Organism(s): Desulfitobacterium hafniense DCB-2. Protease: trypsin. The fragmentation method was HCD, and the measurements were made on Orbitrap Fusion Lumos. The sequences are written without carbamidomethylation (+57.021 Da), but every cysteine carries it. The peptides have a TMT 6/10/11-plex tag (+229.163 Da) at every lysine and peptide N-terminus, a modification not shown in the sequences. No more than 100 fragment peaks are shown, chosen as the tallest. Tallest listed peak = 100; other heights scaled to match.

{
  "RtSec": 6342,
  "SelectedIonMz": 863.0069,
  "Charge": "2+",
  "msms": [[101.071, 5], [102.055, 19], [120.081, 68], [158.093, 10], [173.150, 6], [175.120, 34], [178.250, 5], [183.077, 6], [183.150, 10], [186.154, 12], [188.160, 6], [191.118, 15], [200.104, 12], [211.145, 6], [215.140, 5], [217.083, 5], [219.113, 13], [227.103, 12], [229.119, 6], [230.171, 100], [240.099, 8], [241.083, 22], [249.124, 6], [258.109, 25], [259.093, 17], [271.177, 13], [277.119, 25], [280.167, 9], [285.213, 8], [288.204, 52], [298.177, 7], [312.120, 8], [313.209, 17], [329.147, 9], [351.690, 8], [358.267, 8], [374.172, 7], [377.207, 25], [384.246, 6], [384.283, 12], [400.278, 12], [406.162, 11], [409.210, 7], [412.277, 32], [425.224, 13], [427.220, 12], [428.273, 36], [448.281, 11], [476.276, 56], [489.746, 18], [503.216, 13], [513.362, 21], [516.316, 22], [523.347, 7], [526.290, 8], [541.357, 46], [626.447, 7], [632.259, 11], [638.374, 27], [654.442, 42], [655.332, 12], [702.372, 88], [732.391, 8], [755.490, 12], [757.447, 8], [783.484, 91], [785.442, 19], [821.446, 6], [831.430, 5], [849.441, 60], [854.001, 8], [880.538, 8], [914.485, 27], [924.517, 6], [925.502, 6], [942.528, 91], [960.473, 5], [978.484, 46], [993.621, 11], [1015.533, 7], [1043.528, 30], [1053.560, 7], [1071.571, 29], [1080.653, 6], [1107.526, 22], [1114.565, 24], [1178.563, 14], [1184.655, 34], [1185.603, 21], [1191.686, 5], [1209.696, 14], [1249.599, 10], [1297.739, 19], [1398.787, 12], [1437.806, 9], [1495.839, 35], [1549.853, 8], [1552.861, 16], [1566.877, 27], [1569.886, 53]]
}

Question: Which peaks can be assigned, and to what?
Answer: {"102.055": "Imm-E", "158.093": "y1-NH3", "175.120": "y1", "230.171": "tag ion", "271.177": "y2-NH3", "280.167": "int. PIS-H2O", "288.204": "y2", "298.177": "int. PIS", "400.278": "a2", "427.220": "int. EPIS", "428.273": "b2", "513.362": "a3", "516.316": "y4", "523.347": "b3-H2O", "526.290": "int. PISEV", "541.357": "b3", "626.447": "a4", "654.442": "b4", "655.332": "int. PISEVE", "732.391": "y6", "755.490": "a5", "783.484": "b5", "854.001": "prec-H2O++", "880.538": "b6", "924.517": "y8-H2O", "925.502": "y8-NH3", "942.528": "y8", "993.621": "b7", "1053.560": "y9-H2O", "1071.571": "y9", "1080.653": "b8", "1184.655": "y10", "1191.686": "b9-H2O", "1209.696": "b9", "1297.739": "y11", "1398.787": "y12", "1437.806": "b11"}

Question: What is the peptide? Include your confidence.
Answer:
1. PTLLEPISEVEIR | 99%

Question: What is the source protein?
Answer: Elongation factor G (Dhaf_2972, B8FYS2), residues 575 to 587.

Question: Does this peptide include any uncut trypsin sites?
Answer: None present.

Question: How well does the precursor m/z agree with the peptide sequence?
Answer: Compared with the calculated m/z (863.0034), the error amounts to +4.0 ppm.

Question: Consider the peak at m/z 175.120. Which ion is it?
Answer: The peak at m/z 175.120 belongs to y1, i.e. the last residue (R), charge 1+.